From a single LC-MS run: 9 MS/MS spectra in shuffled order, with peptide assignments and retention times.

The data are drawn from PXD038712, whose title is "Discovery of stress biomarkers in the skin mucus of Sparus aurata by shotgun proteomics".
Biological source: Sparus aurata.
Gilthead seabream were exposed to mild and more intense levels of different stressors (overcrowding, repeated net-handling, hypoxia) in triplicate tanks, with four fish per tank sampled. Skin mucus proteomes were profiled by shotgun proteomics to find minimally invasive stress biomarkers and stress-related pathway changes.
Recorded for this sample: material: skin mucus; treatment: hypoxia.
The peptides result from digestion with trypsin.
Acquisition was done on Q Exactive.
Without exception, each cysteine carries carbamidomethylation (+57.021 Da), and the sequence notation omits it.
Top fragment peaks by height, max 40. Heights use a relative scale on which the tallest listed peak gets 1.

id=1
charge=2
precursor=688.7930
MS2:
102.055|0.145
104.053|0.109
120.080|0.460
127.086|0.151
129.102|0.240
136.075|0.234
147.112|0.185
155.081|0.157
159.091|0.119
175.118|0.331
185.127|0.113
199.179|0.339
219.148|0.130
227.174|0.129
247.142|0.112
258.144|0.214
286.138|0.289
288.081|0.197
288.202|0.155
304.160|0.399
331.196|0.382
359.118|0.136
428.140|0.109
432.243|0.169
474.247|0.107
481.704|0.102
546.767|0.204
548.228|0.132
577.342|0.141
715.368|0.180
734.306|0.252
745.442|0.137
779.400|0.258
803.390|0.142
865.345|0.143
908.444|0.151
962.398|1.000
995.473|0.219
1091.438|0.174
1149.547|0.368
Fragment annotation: 102.055 = immonium E, 104.053 = immonium M, 159.091 = immonium W, 175.118 = y1+, 258.144 = a3+, 286.138 = b3+, 304.160 = y2+, 481.704 = y7++, 548.228 = y4+, 734.306 = y5+, 865.345 = y6+, 962.398 = y7+, 1091.438 = y8+
Best hit: DGIEPMWEDER
Estimated confidence: secure, 99%
Probable second peptide in the scan: ILGPSESDAFLAR (2+, m/z 688.36): 227.174 = b2+, 577.342 = y5+, 779.400 = y7+, 908.444 = y8+, 995.473 = y9+, 1149.547 = y11+
RT (min): 92.5

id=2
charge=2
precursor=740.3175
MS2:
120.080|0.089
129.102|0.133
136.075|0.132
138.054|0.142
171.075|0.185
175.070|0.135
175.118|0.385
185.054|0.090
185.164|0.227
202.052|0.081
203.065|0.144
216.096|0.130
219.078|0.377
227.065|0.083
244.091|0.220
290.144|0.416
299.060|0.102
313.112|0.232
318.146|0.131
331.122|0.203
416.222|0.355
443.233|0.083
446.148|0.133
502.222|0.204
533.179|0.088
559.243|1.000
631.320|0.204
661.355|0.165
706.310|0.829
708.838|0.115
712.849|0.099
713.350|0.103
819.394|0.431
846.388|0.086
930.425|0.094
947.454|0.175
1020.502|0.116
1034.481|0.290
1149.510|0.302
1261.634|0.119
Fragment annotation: 120.080 = immonium F, 175.070 = a2+, 175.118 = y1+, 185.054 = b2-H2O+, 203.065 = b2+, 216.096 = int(SQ), 244.091 = int(QD), 290.144 = y2+, 313.112 = b3-H2O+, 331.122 = b3+, 446.148 = b4+, 502.222 = y4+, 533.179 = b5+, 559.243 = y5+, 706.310 = y6+, 819.394 = y7+, 930.425 = y8-NH3+, 947.454 = y8+, 1034.481 = y9+, 1149.510 = y10+
Best hit: DSQDSQLFGPDDR
Estimated confidence: secure, 99%
RT (min): 63.3

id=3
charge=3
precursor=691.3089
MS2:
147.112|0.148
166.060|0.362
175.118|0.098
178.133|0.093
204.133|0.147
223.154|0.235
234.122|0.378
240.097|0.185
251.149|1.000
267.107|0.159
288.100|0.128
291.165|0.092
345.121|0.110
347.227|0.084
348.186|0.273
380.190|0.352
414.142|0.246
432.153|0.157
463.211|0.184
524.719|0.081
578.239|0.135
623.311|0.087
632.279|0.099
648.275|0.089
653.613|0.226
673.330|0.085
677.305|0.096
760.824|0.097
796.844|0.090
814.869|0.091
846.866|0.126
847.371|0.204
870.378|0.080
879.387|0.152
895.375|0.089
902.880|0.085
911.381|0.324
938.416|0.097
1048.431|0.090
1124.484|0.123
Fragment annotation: 147.112 = y1+, 204.133 = y2+, 223.154 = a2+, 251.149 = b2+, 267.107 = int(HE), 291.165 = y3+, 348.186 = y4+, 380.190 = b3+, 463.211 = y5+, 524.719 = y10++, 578.239 = y6+, 623.311 = b6+, 653.613 = y19+++, 677.305 = y7+, 760.824 = y15++, 796.844 = b15-NH3++, 814.869 = y17-CH4SO++, 846.866 = y17++, 847.371 = y9-CH4SO+, 902.880 = y18-NH3++, 1048.431 = y10+
Best hit: LHETAAMAAQHSM[+15.9949]VDDGSGK
Estimated confidence: probable, 95%
RT (min): 36.3

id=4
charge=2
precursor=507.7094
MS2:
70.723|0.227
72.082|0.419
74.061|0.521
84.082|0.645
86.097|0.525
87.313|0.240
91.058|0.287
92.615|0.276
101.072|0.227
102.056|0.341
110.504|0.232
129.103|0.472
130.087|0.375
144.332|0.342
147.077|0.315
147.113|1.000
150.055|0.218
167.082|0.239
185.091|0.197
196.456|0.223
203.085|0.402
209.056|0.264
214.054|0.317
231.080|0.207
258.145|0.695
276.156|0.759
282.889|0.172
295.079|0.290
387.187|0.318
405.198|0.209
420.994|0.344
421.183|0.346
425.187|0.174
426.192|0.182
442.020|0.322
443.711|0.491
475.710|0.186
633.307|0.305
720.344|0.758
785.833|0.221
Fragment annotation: 84.082 = immonium K-NH3, 86.097 = immonium L/I, 102.056 = immonium E, 129.103 = y1-H2O+, 130.087 = y1-NH3+, 147.113 = y1+, 231.080 = b2-CH4SO+, 258.145 = y2-H2O+, 276.156 = y2+, 295.079 = b2+, 387.187 = y3-H2O+, 405.198 = y3+, 425.187 = y7-H2O++, 475.710 = precursor-CH4SO++, 633.307 = y5+, 720.344 = y6+
Best hit: M[+15.9949]M[+15.9949]SDLEEK
Estimated confidence: secure, 99%
RT (min): 19.3

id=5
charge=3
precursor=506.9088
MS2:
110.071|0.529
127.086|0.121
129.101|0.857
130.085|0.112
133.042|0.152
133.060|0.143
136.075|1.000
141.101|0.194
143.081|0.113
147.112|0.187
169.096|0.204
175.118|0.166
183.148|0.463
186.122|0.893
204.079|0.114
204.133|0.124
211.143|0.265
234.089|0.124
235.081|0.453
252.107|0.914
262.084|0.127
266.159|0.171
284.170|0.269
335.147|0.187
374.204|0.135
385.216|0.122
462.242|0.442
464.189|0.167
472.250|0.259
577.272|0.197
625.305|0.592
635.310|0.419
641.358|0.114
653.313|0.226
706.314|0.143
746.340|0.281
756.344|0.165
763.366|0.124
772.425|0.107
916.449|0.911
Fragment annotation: 110.071 = immonium H, 129.101 = y1-H2O+, 130.085 = y1-NH3+, 136.075 = immonium Y, 147.112 = y1+, 183.148 = int(PI-CO), 211.143 = int(PI), 235.081 = b2-NH3+, 252.107 = b2+, 266.159 = y2-H2O+, 284.170 = y2+, 374.204 = int(PIY), 385.216 = y3+, 462.242 = b4+, 472.250 = y4+, 577.272 = y9-NH3++, 625.305 = b5+, 635.310 = y5+, 746.340 = y6-NH3+, 756.344 = b6+, 763.366 = y6+
Best hit: NHPIYMQYSTHK
Estimated confidence: secure, 99%
RT (min): 44.6

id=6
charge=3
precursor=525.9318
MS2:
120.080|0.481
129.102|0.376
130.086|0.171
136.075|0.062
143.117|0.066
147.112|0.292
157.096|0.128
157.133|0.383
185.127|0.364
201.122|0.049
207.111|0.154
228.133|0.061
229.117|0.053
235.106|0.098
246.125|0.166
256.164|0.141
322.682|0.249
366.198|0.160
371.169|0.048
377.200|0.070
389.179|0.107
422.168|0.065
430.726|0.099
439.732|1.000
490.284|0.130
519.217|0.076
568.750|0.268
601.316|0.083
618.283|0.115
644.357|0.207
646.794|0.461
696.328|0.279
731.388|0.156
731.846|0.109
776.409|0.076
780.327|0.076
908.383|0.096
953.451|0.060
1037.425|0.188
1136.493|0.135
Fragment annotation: 129.102 = y1-H2O+, 130.086 = y1-NH3+, 147.112 = y1+, 157.096 = int(VG), 157.133 = a2+, 185.127 = b2+, 201.122 = int(VE-CO), 228.133 = int(AVG), 229.117 = int(VE), 256.164 = int(VGV), 422.168 = y3+, 519.217 = y8++, 568.750 = y9++, 618.283 = y10++, 646.794 = y11++, 696.328 = y12++, 731.846 = y13++, 780.327 = y6+, 908.383 = y7+, 1037.425 = y8+, 1136.493 = y9+
Best hit: LAVGVVEQSRDCDK
Estimated confidence: secure, 99%
RT (min): 36.7

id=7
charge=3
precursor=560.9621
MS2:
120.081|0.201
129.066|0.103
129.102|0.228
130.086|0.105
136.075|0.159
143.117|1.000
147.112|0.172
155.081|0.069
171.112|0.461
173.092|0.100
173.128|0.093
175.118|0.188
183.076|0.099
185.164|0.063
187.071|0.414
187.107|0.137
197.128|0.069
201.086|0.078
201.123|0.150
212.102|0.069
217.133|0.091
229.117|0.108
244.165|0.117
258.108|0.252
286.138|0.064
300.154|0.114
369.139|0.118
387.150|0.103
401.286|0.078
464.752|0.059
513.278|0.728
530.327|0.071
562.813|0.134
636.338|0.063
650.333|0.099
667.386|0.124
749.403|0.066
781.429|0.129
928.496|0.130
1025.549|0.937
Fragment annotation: 120.081 = immonium F, 129.066 = int(AG), 143.117 = a2+, 171.112 = b2+, 173.092 = int(EA-CO), 175.118 = y1+, 183.076 = int(EA-H2O), 187.071 = int(GE), 197.128 = int(VP), 201.086 = int(EA), 201.123 = int(VE-CO), 229.117 = int(VE), 258.108 = int(EAG), 286.138 = int(GEV), 300.154 = b3+, 387.150 = int(EAGE), 401.286 = y3+, 464.752 = y7++, 513.278 = y8++, 530.327 = y4+, 562.813 = y9++, 667.386 = y5+, 781.429 = y6+, 928.496 = y7+, 1025.549 = y8+
Best hit: AVEAGEVPFNHEILR
Estimated confidence: secure, 99%
RT (min): 85.0

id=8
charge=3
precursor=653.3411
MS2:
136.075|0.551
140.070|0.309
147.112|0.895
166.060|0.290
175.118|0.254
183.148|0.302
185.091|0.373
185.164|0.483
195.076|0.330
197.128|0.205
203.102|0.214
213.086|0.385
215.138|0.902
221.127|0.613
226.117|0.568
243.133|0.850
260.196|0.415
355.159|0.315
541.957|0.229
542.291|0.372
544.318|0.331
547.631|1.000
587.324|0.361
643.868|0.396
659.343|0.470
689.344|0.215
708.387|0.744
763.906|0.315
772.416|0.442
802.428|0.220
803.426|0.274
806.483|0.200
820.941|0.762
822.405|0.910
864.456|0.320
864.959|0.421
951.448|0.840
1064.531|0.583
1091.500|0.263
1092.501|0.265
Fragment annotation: 147.112 = y1+, 203.102 = a2+, 213.086 = b2-H2O+, 260.196 = y2+, 355.159 = int(PQE), 547.631 = y14+++, 587.324 = y10++, 643.868 = y11++, 708.387 = y12++, 763.906 = y13-NH3++, 772.416 = y13++, 820.941 = y14++, 864.456 = y15++, 864.959 = y15++ isotope
Best hit: ETSPQELTEADREVLLK
Estimated confidence: secure, 99%
RT (min): 81.4

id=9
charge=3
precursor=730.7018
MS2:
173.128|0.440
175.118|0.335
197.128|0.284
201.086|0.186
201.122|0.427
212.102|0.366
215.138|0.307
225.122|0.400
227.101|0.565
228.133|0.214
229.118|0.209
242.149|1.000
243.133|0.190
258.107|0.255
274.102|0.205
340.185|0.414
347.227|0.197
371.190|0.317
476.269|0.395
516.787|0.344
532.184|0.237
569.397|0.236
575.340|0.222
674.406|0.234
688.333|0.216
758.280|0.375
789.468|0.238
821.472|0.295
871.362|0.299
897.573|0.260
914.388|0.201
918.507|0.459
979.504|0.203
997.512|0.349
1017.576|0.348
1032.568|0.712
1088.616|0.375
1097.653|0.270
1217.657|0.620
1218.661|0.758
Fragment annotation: 274.102 = b3+, 340.185 = int(PEI), 347.227 = y3+, 476.269 = y4+, 516.787 = y9++, 532.184 = b5+, 575.340 = y5+, 674.406 = y6+, 758.280 = b7+, 821.472 = y7+, 871.362 = b8+, 1032.568 = y9+
Best hit: SGEEEPEIVSTPNFVVEVTK
Estimated confidence: secure, 99%
RT (min): 123.7